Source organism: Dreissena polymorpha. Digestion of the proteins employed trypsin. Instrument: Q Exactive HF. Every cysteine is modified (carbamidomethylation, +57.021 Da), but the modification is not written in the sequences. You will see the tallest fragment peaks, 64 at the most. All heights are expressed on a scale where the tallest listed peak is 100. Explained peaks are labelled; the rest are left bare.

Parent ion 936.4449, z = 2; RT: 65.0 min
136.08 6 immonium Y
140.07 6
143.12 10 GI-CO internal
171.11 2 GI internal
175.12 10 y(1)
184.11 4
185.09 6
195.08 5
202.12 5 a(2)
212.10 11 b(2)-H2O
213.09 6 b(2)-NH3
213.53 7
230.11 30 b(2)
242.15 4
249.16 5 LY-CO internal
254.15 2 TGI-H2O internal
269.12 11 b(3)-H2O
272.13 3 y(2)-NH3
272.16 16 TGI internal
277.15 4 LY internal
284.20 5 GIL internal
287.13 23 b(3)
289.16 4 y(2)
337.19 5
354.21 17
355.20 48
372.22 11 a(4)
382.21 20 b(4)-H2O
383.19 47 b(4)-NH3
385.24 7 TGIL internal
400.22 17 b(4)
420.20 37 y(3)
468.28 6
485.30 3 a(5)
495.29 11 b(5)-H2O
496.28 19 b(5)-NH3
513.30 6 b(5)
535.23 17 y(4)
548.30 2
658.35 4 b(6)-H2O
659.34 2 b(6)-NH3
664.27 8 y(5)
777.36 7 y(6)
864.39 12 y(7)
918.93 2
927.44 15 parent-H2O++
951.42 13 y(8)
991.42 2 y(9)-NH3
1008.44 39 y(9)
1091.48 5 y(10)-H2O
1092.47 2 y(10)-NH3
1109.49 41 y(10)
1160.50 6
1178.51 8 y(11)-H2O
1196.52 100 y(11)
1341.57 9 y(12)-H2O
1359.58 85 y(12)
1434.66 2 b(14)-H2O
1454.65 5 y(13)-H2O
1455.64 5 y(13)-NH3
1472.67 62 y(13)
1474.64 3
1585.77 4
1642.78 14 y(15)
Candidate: QTGILYSTGSSLEDMNR
Posterior probability: 0.99
Other contenders: n/a
Modifications: none | Molecular formula: C77H126N22O30S | Calculated mass: 1870.8731 Da | Precursor mass error: +1.2 ppm | Cleavages seen: 15 of 16 | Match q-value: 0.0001 | From protein: Fascin (DPMN_023724, A0A9D4LMM8) | Organism: Dreissena polymorpha | Residues whose order the peaks leave open: Q1-T2